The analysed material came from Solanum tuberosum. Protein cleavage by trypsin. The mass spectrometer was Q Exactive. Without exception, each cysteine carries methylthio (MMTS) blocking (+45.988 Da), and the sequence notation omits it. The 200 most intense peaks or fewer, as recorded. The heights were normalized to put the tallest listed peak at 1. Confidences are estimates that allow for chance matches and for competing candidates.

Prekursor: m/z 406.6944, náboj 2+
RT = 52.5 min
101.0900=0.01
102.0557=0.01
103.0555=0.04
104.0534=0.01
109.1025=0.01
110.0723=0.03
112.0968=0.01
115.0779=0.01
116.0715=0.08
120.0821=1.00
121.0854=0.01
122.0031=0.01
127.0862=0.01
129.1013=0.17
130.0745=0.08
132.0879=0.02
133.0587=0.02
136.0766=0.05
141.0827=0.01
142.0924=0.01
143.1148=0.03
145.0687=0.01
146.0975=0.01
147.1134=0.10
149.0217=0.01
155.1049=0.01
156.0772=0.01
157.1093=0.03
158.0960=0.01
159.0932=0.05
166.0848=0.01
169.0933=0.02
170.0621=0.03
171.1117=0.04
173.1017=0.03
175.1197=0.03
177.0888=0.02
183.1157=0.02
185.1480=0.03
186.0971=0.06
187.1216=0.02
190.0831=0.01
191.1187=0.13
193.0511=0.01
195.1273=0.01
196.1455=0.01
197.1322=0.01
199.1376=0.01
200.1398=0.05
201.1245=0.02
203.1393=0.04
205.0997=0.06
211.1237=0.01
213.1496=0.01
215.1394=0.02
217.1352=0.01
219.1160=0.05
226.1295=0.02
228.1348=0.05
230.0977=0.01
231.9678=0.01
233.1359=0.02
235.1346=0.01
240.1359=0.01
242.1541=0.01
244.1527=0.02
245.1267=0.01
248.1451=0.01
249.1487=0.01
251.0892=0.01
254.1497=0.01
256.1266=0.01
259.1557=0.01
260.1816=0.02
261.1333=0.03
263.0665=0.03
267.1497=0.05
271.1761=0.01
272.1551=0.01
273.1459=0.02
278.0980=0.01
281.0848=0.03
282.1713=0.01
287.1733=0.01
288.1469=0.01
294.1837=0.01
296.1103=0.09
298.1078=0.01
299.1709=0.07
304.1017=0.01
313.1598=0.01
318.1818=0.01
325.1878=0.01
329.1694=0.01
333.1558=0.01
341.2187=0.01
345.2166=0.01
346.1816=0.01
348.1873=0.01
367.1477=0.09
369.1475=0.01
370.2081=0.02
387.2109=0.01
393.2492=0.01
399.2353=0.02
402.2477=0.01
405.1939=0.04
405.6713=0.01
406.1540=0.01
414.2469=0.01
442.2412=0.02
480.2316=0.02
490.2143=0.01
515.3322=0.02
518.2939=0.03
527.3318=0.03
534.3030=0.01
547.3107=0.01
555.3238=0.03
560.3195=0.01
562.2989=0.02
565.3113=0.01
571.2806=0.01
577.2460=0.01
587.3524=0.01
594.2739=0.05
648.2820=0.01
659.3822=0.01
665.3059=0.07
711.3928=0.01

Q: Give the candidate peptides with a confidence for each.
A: FANIACK, very high

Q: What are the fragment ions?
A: 147.1134 [y1] | 296.1103 [y2] | 367.1477 [y3] | 480.2316 [y4] | 594.2739 [y5] | 665.3059 [y6] | 219.1160 [b2] | 333.1558 [b3] | 129.1013 [y1-H2O] | 278.0980 [y2-H2O] | 577.2460 [y5-NH3] | 648.2820 [y6-NH3] | 191.1187 [a2] | 200.1398 [int(NI-CO)] | 228.1348 [int(NI)] | 299.1709 [int(ANI)] | 370.2081 [int(ANIA)] | 120.0821 [F immonium] | 121.0854 [F immonium M+1]

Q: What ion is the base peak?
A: For m/z 120.0821, the assignment is F immonium: the immonium ion of phenylalanine.